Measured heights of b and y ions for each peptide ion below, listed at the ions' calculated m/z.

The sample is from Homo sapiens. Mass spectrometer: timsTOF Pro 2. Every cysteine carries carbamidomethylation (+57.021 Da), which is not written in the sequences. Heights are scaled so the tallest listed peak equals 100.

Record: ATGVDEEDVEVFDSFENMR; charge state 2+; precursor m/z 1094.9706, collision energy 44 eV
420.20	100	y3+
549.24	67	y4+
783.35	47	y6+
817.32	59	b8+
898.37	78	y7+
916.39	55	b9+
1045.43	59	b10+
1045.44	47	y8+
1144.50	61	b11+
1144.51	54	y9+

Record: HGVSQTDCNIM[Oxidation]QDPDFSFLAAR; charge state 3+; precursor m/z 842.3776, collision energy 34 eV
246.16	42	y2+
317.19	55	y3+
363.16	55	b7++
381.19	64	b4+
430.28	59	y4+
509.25	89	b5+
512.27	58	y9++
556.74	75	b10++
569.78	69	y10++
577.35	51	y5+
610.29	29	b6+
630.26	48	b11++
633.81	64	y11++
664.38	44	y6+
707.33	86	y12++
725.32	59	b7+
751.80	100	b13++
811.45	43	y7+
857.84	71	b15++
885.35	73	b8+
926.47	49	y8+
931.38	69	b16++
974.89	57	b17++
999.39	32	b9+
1023.53	69	y9+
1048.43	38	b18++
1104.97	73	b19++
1112.48	37	b10+
1138.55	37	y10+
1259.51	36	b11+
1266.61	19	y11+

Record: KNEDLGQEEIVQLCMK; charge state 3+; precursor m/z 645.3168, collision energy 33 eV
300.65	77	b5++
372.19	69	b3+
393.19	72	b7++
438.18	100	y3+
457.71	49	b8++
487.21	58	b4+
522.24	52	b9++
551.27	45	y4+
600.30	55	b5+
628.31	22	b11++
639.32	46	y10++
657.32	24	b6+
679.33	65	y5+
778.40	91	y6+
785.38	83	b7+
891.48	40	y7+
894.42	69	b15++
914.42	65	b8+
1020.52	39	y8+
1043.46	62	b9+
1149.56	47	y9+
1156.55	27	b10+

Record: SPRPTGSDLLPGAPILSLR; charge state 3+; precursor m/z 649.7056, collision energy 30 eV
456.23	38	b9++
462.29	100	y9++
488.32	23	y4+
596.32	3	b6+
601.40	28	y5+
625.33	46	b13++
698.46	35	y6+
798.37	47	b8+
826.51	45	y8+
911.46	27	b9+
923.57	24	y9+
1024.54	14	b10+

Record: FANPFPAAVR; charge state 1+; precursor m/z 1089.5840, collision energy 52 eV
430.21	97	b4+
513.31	100	y5+
757.44	20	y7+
816.40	82	b8+
871.48	95	y8+

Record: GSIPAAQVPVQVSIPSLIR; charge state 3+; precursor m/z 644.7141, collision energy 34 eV
288.20	34	y2+
442.78	31	y8++
488.32	20	y4+
585.37	100	y5+
604.87	34	y11++
625.33	27	b7+
698.46	21	y6+
724.40	31	b8+
785.49	30	y7+
838.00	42	y16++
884.56	22	y8+
920.52	8	b10+
1012.61	15	y9+
1048.58	6	b11+
1111.68	9	y10+
1208.74	12	y11+

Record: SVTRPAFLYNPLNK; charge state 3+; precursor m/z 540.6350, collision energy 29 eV
374.24	80	y3+
444.26	69	b4+
471.29	70	y4+
541.31	35	b5+
575.31	59	b10++
585.34	39	y5+
612.35	67	b6+
717.40	100	y12++
748.40	39	y6+
759.41	45	b7+
861.48	47	y7+
872.50	33	b8+
1035.56	14	b9+